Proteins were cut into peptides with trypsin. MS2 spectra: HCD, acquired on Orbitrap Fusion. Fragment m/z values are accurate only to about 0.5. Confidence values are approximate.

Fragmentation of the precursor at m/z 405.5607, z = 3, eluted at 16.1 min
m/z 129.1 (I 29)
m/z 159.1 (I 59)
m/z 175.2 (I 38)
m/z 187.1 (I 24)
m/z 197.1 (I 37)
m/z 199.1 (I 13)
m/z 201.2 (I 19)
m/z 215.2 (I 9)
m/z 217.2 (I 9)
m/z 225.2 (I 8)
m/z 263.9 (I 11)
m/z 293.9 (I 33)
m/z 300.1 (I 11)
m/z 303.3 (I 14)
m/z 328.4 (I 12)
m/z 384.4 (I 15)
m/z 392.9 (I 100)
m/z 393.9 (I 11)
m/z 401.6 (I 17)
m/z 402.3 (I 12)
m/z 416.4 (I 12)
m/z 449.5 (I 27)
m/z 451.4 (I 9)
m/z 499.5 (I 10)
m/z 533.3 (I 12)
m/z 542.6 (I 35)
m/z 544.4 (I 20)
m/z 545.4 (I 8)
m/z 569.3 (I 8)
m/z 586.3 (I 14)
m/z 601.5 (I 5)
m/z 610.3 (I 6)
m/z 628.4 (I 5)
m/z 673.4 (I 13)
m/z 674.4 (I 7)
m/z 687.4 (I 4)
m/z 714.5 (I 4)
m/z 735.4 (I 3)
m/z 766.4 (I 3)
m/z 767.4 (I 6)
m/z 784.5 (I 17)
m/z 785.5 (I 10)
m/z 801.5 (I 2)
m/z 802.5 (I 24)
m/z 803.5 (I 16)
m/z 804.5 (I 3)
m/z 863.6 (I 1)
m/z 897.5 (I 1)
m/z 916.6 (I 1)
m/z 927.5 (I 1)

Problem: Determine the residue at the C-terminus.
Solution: Arginine, symbol R.

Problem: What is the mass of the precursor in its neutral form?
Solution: 1213.660 Da. Working: subtract the proton mass 1.00728 from the m/z, then multiply by 3.

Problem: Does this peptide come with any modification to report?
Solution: Negative.

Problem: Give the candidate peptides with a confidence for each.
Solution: MSVLPTPASRR - firm, 99%

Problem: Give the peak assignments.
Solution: y7++ 392.9 | y1 175.2 | y10++ 542.6 | y5++ 293.9 | y8++ 449.5 | b2-H2O 201.2 | y7 784.5 | y5 586.3 | y10-H2O++ 533.3 | b3-H2O or y8+++ 300.1 | y7 M+1 785.5 | y5-NH3 569.3 | y7-NH3 767.4 | y6 687.4 | y7-H2O 766.4 | y8 897.5

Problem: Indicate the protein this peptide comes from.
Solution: G2 and S phase-expressed protein 1 (Gtse1, Q8R080), residues 513 to 523.

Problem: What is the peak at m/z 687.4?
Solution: That's y6 at m/z 687.4, in other words the last 6 residues (TPASRR), charge 1+.

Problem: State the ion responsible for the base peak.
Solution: What appears at m/z 392.9 is y7++, namely the last 7 residues (PTPASRR), charge 2+.